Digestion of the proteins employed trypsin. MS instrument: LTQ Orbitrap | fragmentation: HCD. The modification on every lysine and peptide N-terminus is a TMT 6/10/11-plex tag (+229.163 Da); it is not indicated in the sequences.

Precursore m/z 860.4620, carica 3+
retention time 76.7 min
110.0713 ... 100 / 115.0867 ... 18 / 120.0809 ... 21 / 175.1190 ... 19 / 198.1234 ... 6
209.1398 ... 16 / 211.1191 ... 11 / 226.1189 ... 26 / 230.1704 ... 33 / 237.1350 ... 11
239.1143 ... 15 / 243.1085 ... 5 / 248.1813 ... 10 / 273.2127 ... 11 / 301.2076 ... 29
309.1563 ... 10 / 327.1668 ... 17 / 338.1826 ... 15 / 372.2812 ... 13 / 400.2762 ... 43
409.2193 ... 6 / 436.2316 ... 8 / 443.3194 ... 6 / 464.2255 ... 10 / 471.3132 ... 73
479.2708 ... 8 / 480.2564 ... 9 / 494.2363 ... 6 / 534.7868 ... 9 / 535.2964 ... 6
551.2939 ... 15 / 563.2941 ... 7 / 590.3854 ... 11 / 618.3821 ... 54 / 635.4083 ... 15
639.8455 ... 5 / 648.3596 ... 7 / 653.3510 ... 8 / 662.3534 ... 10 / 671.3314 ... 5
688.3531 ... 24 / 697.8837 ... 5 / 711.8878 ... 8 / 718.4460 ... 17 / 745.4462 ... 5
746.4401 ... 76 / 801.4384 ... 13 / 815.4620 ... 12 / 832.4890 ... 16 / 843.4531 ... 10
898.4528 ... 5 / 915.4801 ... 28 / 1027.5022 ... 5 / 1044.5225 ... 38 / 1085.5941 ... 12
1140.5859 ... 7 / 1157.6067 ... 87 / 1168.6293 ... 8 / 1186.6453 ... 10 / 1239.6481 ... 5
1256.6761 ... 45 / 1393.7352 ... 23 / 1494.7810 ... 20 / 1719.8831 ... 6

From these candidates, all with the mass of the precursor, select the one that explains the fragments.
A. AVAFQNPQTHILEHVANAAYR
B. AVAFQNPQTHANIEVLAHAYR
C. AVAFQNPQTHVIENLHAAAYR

Candidate C. Per candidate, the matched b and y ions number 16 for A, 17 for B and 23 for C.

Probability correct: 99%
Fragment ions:
* 175.1190 = y1
* 338.1826 = y2
* 409.2193 = y3
* 480.2564 = y4
* 551.2939 = y5
* 688.3531 = y6
* 801.4384 = y7
* 915.4801 = y8
* 1044.5225 = y9
* 1157.6067 = y10
* 1256.6761 = y11
* 1393.7352 = y12
* 1494.7810 = y13
* 1719.8831 = y15
* 301.2076 = b1
* 400.2762 = b2
* 471.3132 = b3
* 618.3821 = b4
* 746.4401 = b5
* 1085.5941 = b8
* 1186.6453 = b9
* 662.3534 = b10++
* 711.8878 = b11++
* 671.3314 = y6-NH3
* 898.4528 = y8-NH3
* 1027.5022 = y9-NH3
* 1140.5859 = y10-NH3
* 1239.6481 = y11-NH3
* 843.4531 = b6-NH3
* 1168.6293 = b9-H2O
* 653.3510 = b10-H2O++
* 273.2127 = a1
* 372.2812 = a2
* 443.3194 = a3
* 590.3854 = a4
* 718.4460 = a5
* 198.1234 = int(PQ-CO)
* 209.1398 = int(HV-CO)
* 211.1191 = int(TH-CO)
* 226.1189 = int(PQ)
* 237.1350 = int(HV)
* 239.1143 = int(TH)
* 243.1085 = int(QN)
* 309.1563 = int(PQT-H2O)
* 327.1668 = int(PQT)
* 436.2316 = int(NLHA)
* 464.2255 = int(PQTH)
* 494.2363 = int(ENLH)
* 563.2941 = int(PQTHV)
* 110.0713 = H immonium
* 120.0809 = F immonium
* 230.1704 = tag ion